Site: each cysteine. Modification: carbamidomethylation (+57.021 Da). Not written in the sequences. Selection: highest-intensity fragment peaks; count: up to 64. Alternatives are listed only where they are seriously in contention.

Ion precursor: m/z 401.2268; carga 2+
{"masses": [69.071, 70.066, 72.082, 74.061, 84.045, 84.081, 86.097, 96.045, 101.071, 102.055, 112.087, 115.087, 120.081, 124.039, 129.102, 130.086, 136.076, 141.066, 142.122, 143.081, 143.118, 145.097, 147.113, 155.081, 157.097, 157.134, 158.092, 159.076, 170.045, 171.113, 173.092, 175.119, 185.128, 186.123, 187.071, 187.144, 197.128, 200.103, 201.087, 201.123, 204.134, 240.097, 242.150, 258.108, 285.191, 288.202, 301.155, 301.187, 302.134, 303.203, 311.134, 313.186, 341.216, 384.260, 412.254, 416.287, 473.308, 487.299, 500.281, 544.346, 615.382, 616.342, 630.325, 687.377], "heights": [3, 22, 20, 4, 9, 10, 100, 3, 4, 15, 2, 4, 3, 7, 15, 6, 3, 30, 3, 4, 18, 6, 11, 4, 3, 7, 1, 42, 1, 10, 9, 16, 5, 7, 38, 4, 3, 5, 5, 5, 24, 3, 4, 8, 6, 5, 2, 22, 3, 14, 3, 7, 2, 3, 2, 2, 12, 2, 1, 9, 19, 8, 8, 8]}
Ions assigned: 147.11: y1 +K | 204.13: y2 +G | 303.20: y3 +V | 416.29: y4 +L | 473.31: y5 +G | 544.35: y6 +A | 615.38: y7 +A | 187.07: b2 +GE | 258.11: b3 +A | 129.10: y1-18 | 130.09: y1-17 | 186.12: y2-18 | 285.19: y3-18 | 240.10: b3-18 | 311.13: b4-18 | 159.08: a2 | 115.09: int. AA-28 | 143.08: int. AA | 143.12: int. GL-28 | 157.10: int. VG | 171.11: int. GL | 173.09: int. EA-28 | 200.10: int. AAG | 201.09: int. EA | 242.15: int. AGL | 313.19: int. AAGL | 341.22: int. AGLV | 72.08: imm(V) | 84.05: imm(E-18) | 84.08: imm(K-17) | 86.10: imm(L/I) | 102.06: imm(E)
Top candidate: GEAAGLVGK
Est. probability: 0.99
Modifications: none | Calculated monoisotopic mass: 800.4392 Da | Mass error: -0.2 ppm | Intensity explained: 69% | Cleavages seen: 7 of 8 | Protein match: Metallophosphoesterase (MXAN_0267, Q1DFM5) | Species: Myxococcus xanthus | Observed mass: 800.439 Da | Residues whose order the peaks leave open: G1-E2

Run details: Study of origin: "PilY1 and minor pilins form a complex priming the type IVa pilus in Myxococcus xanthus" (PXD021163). Sample organism: Myxococcus xanthus DK 1622. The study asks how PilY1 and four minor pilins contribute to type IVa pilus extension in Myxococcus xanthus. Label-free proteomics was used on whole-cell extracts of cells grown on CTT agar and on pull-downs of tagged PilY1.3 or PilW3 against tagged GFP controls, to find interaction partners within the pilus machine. Recorded for this sample: strain: DK1622 derivative. The protease used was trypsin. The mass spectrometer used for acquisition was Q Exactive.